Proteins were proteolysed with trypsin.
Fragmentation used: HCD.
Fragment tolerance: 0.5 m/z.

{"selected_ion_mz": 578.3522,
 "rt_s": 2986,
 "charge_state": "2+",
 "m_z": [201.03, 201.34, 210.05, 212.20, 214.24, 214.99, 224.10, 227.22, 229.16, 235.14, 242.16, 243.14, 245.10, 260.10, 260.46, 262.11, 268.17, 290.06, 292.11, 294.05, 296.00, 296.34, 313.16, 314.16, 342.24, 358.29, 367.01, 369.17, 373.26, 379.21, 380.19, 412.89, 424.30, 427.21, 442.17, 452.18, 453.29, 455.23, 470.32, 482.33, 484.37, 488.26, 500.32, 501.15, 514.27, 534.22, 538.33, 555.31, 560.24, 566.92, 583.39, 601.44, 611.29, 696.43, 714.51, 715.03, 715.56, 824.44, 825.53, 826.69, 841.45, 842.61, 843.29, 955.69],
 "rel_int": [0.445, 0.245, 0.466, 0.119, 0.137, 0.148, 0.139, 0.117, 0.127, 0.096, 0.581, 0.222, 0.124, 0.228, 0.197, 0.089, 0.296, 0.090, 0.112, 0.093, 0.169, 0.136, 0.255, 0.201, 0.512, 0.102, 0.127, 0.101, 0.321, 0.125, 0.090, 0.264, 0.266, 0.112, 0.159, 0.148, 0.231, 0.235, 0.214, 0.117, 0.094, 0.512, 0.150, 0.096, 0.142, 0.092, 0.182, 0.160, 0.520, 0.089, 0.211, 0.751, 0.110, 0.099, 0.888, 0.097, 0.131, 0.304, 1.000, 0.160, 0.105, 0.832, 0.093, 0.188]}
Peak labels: y2 +LK (260.10); y3 +L (373.26); y4 +D (488.26); y5 +L (601.44); y6 +L (714.51); y7 +Q (842.61); y8 +I (955.69); b2 +EA (201.03); b4 +IQ (442.17); b5 +L (555.31); y2-H2O (242.16); y4-H2O (470.32); b4-H2O (424.30); b5-NH3 (538.33)
Best hit: EAIQLLDLLK
ID confidence: confident
Formula: C53H94N12O16
Calculated mass: 1154.6911 Da
Precursor error: -1.1 ppm
Observed mass: 1154.690 Da
Order taken from the database: E1-A2, L9-K10